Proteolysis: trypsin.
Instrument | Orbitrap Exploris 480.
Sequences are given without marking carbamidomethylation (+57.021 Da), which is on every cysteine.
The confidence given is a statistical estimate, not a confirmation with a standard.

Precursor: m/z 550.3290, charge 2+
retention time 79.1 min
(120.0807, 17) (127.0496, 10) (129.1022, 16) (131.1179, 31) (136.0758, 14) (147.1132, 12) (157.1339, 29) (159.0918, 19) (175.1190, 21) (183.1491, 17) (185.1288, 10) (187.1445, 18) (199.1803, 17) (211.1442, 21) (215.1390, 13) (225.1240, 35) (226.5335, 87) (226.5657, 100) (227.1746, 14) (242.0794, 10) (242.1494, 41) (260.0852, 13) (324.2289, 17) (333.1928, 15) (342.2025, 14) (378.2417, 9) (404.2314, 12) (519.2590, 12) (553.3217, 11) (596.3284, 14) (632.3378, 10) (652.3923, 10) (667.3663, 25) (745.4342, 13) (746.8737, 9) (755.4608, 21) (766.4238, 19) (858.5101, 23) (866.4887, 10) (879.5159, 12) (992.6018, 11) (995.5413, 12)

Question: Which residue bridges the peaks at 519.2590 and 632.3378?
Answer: The gap is 113.0788, which matches leucine or isoleucine (L/I), residue mass 113.0841.

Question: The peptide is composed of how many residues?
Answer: It contains 9 residues.

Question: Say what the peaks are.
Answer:
147.1132	y1 +K
333.1928	y2 +W
404.2314	y3 +A
519.2590	y4 +D
632.3378	y5 +L
745.4342	y6 +I
858.5101	y7 +I
242.1494	b2 +LQ
129.1022	y1-H2O
225.1240	b2-NH3
342.2025	internal ILD
159.0918	immonium W

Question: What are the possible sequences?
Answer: LQIILDAWK, 99%
Probably co-isolated: GSDLAPILLVAGLHNR, charge 3, m/z 549.32; its peaks: y1 175.1190, y5 596.3284, y6 667.3663, y8 879.5159, y9 992.6018